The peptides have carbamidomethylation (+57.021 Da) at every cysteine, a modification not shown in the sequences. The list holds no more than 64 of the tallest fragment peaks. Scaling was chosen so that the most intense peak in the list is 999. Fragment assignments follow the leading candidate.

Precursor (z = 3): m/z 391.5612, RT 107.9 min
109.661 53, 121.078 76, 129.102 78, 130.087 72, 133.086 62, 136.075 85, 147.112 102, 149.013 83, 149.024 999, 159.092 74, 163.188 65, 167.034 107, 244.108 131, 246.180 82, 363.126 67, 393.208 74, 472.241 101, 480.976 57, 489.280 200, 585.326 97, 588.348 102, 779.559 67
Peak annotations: y1 +K (147.112), y2 +V (246.180), y4 +GW (489.280), y5 +V (588.348), b4 (472.241), b5 +I (585.326), y1-H2O (129.102), y1-NH3 (130.087), imm. W (159.092)
Candidate: KVDEIVGWVK
Certainty: almost certain
Next best: nothing close
Modifications: none; Formula: C55H89N13O15; Theoretical neutral mass: 1171.6601 Da; Precursor mass error: +1.4 ppm; Bond coverage: 5 of 9; Precursor neutral mass: 1171.662 Da; Stretches of unproven order: K1-E4, G7-W8

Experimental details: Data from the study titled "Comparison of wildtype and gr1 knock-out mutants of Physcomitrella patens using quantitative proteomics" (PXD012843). Sample: Physcomitrium patens. Experimental condition: material: protonema; treatment: high light; time: 1 h; mixed genotypes: wild type background (plastid roGFP2 sensor line) and gr1 knockout. The enzyme used for digestion was trypsin. The peptide ions were fragmented by HCD; the mass spectrometer was Q Exactive.